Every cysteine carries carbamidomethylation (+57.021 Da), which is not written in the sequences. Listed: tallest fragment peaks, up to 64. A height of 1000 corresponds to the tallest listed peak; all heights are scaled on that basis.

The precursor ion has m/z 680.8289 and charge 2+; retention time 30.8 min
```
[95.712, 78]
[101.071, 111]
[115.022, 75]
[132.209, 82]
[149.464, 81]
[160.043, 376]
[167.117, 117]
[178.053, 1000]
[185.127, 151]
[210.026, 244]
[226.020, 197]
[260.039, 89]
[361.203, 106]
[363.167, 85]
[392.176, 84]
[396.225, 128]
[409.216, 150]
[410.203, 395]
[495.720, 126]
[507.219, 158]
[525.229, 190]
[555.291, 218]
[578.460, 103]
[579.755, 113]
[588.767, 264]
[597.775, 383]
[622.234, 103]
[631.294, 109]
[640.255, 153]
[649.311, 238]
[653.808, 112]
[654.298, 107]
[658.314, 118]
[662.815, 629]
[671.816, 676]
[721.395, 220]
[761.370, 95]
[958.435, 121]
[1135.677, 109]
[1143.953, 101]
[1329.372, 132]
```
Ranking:
#1 R[Label:13C(6)15N(4)]GADDDR[Label:13C(6)15N(4)]PSWR[Label:13C(6)15N(4)] - 99%
PTMs: a heavy SILAC label on R1, a heavy SILAC label on R7 and a heavy SILAC label on R11
Elemental formula: C36[13C]18H83N9[15N]12O19
Calculated monoisotopic mass: 1359.6422 Da
Precursor error: +0.8 ppm
Share of listed intensity explained: 39%
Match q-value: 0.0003
Protein match: Eukaryotic translation initiation factor 3 subunit A (EIF3A, Q14152)
Protein positions: 980-990
Observed mass: 1359.643 Da
Order not fixed by the main ion series: G2-D4, P8-W10
Ions assigned:
ion	m/z
y1	185.127
y4	555.291
y5	721.395
y5++	361.203
y10++	597.775
b4	410.203
b5	525.229
b6	640.255
b10++	588.767
y1-H2O	167.117
b5-H2O	507.219
b10-H2O++	579.755
precursor-H2O++	671.816

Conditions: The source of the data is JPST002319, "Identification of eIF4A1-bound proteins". Species: Homo sapiens. Recorded for this sample: strain: HEK293; material: cells; extract: streptavidin pulldown; silac mix: light naive cells vs heavy SBP-tagged eIF4A1-expressing cells. Protease for the digest: trypsin. Mass spectrometer used: Q Exactive.